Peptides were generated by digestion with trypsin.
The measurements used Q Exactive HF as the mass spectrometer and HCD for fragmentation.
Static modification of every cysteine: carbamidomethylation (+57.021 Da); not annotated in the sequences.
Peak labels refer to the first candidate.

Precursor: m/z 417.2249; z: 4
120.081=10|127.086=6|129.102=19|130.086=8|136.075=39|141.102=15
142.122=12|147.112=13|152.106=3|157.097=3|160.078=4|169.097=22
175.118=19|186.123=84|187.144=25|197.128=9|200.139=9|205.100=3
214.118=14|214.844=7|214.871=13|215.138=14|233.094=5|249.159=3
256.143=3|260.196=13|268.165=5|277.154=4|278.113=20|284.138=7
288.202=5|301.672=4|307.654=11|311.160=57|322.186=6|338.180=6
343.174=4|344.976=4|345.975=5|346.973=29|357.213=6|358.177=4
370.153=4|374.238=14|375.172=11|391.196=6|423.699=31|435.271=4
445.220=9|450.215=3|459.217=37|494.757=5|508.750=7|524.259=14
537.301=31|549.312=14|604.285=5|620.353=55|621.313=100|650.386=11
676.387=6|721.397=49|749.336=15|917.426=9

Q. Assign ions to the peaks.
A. 136.08 [Y immonium], 459.22 [b8(2+)], 537.30 [y4], 423.70 [b7(2+)], 129.10 [y1-18], 749.34 [b6], 374.24 [y3], 260.20 [y2], 147.11 [y1], 375.17 [b6(2+)], 650.39 [y5], 917.43 [b8], 130.09 [y1-17], 508.75 [b9(2+)], 357.21 [y3-17], 391.20 [LYN internal], 268.17 [PAV internal], 233.09 [b2], 370.15 [b3], 205.10 [a2], 450.22 [b8-18(2+)]

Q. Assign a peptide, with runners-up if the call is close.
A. MTHLHEPAVLYNLK (confident, 99%)

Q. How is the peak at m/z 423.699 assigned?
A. m/z 423.699 is b7(2+): the first 7 residues (MTHLHEP), charge 2+.

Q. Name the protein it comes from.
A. Myosin-2 (Myh2, G3UW82), residues 94 to 107; the same sequence is also encoded elsewhere (other genes: 3).

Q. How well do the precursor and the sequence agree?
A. Using the theoretical m/z of 417.2250, one obtains an error of -0.2 ppm.